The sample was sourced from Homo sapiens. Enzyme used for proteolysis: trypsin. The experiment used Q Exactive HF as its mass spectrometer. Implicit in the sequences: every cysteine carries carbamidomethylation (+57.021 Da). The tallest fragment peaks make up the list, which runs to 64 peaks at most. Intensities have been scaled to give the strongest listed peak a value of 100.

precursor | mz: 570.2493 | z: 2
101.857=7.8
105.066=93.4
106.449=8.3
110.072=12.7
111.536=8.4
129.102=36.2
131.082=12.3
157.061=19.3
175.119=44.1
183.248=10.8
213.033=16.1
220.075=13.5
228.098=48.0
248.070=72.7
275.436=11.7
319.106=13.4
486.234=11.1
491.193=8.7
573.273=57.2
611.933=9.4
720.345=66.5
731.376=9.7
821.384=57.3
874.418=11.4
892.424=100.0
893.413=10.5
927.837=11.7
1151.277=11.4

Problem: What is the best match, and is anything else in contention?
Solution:
1. SCATFSSSHR | near certain

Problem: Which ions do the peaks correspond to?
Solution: 110.072 immonium H, 175.119 y1, 220.075 a2, 248.070 b2, 319.106 b3, 486.234 y4, 573.273 y5, 720.345 y6, 821.384 y7, 874.418 y8-H2O, 892.424 y8

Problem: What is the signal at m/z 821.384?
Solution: The peak at m/z 821.384 comes from y7, that is, the last 7 residues (TFSSSHR), charge 1+.

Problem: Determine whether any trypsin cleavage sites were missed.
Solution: There are none.